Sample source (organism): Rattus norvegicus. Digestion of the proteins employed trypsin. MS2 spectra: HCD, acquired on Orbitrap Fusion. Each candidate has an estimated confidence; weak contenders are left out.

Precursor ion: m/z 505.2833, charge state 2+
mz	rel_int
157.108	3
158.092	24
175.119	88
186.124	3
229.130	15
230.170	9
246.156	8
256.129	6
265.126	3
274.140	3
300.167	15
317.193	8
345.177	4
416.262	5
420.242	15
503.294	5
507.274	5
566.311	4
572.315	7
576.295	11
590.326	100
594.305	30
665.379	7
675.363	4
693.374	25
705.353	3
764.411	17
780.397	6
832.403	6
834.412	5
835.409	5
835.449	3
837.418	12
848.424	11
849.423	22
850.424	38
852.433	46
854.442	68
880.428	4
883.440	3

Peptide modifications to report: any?
Yes; a TMTpro tag on the N-terminus.

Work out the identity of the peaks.
y1-H2O (157.108) | y1-NH3 (158.092) | y1 (175.119) | y2-NH3 (229.130) | y2 (246.156) | internal SSV-H2O (256.129) | internal SSV (274.140) | y3-NH3 (300.167) | y3 (317.193) | internal SSVA (345.177) | y4 (416.262) | b1 (420.242) | y5 (503.294) | b2 (507.274) | a3 (566.311) | y6-H2O (572.315) | b3-H2O (576.295) | y6 (590.326) | b3 (594.305) | a4 (665.379) | b4-H2O (675.363) | b4 (693.374) | b5 (764.411) | b6 (835.449)

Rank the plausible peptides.
#1 [+304.2071]-DSSVAAR	0.99

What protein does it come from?
Cleavage and polyadenylation specificity factor subunit 5 (Nudt21, Q4KM65), residues 57 to 63.